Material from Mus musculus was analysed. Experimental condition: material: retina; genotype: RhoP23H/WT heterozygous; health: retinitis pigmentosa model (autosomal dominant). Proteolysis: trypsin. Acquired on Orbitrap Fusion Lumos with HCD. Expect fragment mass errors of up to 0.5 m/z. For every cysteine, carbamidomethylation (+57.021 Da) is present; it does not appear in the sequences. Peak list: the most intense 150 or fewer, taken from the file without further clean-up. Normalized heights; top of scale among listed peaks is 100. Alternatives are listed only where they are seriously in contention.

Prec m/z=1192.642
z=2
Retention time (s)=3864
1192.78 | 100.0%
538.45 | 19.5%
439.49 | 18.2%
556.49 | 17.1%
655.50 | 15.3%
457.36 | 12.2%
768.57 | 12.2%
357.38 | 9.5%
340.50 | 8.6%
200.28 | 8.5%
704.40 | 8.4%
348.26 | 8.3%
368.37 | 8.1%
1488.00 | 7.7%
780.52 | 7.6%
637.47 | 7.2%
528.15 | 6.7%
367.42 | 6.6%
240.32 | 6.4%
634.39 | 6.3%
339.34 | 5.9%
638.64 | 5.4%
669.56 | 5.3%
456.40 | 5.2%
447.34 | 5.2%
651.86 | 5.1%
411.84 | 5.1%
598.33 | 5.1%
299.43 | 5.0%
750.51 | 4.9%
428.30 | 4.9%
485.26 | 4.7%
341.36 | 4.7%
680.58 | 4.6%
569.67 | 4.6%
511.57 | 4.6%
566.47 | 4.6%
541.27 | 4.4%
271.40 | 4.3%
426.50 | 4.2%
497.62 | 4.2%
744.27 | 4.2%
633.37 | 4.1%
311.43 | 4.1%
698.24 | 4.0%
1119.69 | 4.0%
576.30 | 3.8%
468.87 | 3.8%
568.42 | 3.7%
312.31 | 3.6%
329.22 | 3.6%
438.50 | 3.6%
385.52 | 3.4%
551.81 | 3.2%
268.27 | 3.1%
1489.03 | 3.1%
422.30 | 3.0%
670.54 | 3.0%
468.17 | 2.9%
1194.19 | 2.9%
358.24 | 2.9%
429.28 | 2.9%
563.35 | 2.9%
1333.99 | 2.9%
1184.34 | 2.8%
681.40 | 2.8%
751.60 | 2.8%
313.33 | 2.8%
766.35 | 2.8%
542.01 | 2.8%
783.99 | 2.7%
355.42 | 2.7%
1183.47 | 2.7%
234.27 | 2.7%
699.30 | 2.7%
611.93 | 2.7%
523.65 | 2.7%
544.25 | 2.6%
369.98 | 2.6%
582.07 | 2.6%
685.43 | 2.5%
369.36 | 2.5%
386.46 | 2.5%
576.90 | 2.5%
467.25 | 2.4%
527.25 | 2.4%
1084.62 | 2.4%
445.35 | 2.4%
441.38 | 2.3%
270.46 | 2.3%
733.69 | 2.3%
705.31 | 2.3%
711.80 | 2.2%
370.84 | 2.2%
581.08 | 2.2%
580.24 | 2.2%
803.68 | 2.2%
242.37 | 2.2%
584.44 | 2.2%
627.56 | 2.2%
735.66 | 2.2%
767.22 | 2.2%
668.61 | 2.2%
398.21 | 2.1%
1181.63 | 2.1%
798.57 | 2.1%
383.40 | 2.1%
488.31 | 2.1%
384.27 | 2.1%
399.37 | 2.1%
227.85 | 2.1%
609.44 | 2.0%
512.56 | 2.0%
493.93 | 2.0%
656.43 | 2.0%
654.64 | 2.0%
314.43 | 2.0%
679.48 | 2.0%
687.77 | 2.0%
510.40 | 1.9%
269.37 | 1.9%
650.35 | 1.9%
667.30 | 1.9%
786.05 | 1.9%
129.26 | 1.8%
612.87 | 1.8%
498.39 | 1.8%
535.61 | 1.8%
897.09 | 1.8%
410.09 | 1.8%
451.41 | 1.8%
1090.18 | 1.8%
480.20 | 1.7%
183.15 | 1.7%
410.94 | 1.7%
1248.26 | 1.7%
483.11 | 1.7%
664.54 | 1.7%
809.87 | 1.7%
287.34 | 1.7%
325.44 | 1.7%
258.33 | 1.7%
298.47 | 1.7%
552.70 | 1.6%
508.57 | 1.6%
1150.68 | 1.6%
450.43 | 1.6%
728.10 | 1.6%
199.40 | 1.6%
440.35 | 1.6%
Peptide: AQASVVVLEPGTIQTSVQEVNSK - 99%
Formula: C102H174N28O37; Calculated monoisotopic mass: 2383.2595 Da; Bond coverage: 13 of 22; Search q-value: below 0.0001; Source protein: Basigin (Bsg, P18572); Protein's organism: Mus musculus; Residues whose order the peaks leave open: A1-Q2, A3-S4, P10-I13, Q14-S16, Q18-E19, S22-K23
Ion assignments: 538.45 [b6-H2O] | 556.49 [b6] | 655.50 [b7] | 457.36 [b5] | 768.57 [b8] | 200.28 [b2] | 704.40 [y6] | 348.26 [y3] | 1488.00 [y14] | 637.47 [b7-H2O] | 447.34 [y4] | 750.51 [b8-H2O] | 1119.69 [y10] | 1489.03 [y14 M+1] | 358.24 [b4] | 234.27 [y2] | 705.31 [y6 M+1] | 803.68 [y7] | 656.43 [b7 M+1] | 129.26 [y1-H2O] | 183.15 [b2-NH3]